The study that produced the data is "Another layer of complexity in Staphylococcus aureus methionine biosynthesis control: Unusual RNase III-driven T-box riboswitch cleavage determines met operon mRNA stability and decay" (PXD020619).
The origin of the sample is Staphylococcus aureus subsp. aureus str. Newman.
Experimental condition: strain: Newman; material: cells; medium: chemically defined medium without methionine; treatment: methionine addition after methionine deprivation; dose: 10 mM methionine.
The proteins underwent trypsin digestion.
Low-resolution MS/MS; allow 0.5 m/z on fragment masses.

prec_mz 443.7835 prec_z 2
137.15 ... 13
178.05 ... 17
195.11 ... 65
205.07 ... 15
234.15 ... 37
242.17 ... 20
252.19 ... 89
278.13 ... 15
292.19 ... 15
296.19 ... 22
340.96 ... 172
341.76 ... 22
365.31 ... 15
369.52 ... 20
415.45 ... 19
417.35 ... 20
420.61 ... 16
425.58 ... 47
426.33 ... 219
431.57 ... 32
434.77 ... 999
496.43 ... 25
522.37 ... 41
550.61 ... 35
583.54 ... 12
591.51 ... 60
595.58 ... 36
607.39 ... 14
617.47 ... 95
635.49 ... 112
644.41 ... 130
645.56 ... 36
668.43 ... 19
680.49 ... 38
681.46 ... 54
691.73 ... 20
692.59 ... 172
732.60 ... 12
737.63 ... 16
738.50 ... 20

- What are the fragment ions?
  252.19  y2 +PK[Label:13C(6)15N(2)]
365.31  y3 +I
591.51  y5 +LL
692.59  y6 +T
195.11  b2 +GH
296.19  b3 +T
522.37  b5 +LL
635.49  b6 +I
234.15  y2-H2O
617.47  b6-H2O
434.77  precursor-H2O++

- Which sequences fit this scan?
  GHTLLIPK[Label:13C(6)15N(2)] (0.99)

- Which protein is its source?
  Hit-family protein involved in cell-cycle regulation (NWMN_1729, A0A0H3K8Y9), residues 37 to 44.